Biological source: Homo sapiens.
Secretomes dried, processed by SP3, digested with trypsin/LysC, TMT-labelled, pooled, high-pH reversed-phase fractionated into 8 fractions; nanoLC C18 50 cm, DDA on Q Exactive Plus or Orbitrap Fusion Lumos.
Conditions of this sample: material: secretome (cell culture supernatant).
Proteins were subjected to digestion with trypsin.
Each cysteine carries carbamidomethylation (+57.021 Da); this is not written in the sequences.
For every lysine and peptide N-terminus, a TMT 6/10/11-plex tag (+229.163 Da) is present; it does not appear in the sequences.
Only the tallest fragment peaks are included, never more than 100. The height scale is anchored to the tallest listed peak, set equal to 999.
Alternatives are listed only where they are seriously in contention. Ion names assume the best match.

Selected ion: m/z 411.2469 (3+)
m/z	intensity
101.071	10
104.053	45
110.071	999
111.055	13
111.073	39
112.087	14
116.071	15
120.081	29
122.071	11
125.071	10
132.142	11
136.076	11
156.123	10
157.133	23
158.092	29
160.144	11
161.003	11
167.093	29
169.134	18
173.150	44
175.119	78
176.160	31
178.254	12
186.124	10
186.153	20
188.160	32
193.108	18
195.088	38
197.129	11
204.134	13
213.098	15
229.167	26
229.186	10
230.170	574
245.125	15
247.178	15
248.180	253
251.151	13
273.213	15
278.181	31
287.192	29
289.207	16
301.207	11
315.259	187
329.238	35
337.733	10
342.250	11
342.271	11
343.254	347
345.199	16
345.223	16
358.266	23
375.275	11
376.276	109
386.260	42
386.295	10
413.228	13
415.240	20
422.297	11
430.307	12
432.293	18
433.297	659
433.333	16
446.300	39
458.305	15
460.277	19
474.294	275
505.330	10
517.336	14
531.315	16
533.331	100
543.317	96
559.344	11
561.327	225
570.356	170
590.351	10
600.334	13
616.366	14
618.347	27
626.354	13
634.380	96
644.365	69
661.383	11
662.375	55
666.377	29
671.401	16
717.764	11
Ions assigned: 376.276 is y1 +K; 433.297 is y2 +G; 570.356 is y3 +H; 671.401 is y4 +T; 343.254 is b1 +I; 474.294 is b2 +M; 561.327 is b3 +S; 662.375 is b4 +T; 358.266 is y1-H2O; 543.317 is b3-H2O; 644.365 is b4-H2O; 315.259 is a1; 446.300 is a2; 533.331 is a3; 634.380 is a4; 616.366 is precursor²⁺; 167.093 is int HG-CO; 195.088 is int HG; 104.053 is immonium M; 110.071 is immonium H; 230.170 is whole tag; 111.073 is immonium H M+1
What it could be:
  IMSTHGK (0.98)
Chemical formula: C48[13C]8H96N12[15N]2O14S; Calculated mass: 1230.7160 Da; Precursor error: +2.3 ppm; Matched intensity: 75%; Bonds covered: 6 of 6; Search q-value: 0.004; Species: Homo sapiens; Measured neutral mass: 1230.719 Da